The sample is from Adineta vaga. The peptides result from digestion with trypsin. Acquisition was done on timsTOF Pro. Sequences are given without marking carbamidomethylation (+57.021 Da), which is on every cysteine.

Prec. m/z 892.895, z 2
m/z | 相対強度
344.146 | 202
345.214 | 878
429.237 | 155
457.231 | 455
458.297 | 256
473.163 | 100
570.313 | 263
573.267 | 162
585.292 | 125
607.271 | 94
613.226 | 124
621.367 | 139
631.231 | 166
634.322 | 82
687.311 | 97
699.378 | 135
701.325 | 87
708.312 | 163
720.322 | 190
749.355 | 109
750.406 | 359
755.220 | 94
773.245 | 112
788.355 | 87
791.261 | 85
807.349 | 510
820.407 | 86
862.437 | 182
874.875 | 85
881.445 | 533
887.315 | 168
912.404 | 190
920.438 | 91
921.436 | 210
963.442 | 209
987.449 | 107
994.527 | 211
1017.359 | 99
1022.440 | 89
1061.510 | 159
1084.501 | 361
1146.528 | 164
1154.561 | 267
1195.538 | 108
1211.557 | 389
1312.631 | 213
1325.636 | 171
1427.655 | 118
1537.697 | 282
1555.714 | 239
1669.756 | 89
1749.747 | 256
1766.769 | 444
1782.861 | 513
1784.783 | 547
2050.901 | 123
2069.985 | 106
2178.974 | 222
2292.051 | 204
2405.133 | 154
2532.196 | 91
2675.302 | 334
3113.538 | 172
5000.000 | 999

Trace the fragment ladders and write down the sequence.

The 2+ precursor ion, m/z 892.895, has neutral mass 1783.775 Da.

y ions, from the C-terminus, starting at water plus a proton (19.018):
y? 345.214: +326.196 = a gap, not read here
y? 458.297: +113.083 = L/I
y? 621.367: +163.070 = Y
y? 750.406: +129.039 = E
y? 881.445: +131.039 = M
y? 994.527: +113.082 = L/I
y? 1154.561: +160.034 = C(+57.02)
y? 1312.631: +158.070 = a gap that could be A + S, or G + T
y? 1427.655: +115.024 = D
y? 1555.714: +128.059 = Q
y? 1669.756: +114.042 = N
Last y ion to whole peptide (MH+): 115.03 = D

b series, read from the N-terminus, beginning at a proton (1.007):
b? 473.163: +472.156 = a gap, not read here
b? 631.231: +158.068 = a gap that could be A + S, or G + T
b? 791.261: +160.030 = C(+57.02)

From these steps alone: DNQD<gap 158.068>CLMEYL<gap 326.196>. Each L may be isoleucine.

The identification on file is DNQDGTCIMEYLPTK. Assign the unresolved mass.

- GT: calculated 158.069, observed 158.068
- PTK: calculated 326.195, observed 326.196
Whole peptide: calculated 1783.776 Da, measured 1783.775.

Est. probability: 99%
Peak identities:
345.214  y3+
458.297  y4+
621.367  y5+
750.406  y6+
881.445  y7+
994.527  y8+
1154.561  y9+
1312.631  y11+
1427.655  y12+
1555.714  y13+
1669.756  y14+
473.163  b4+
631.231  b6+
791.261  b7+
1537.697  y13-H2O+
613.226  b6-H2O+
887.315  b8-NH3+
1784.783  prec+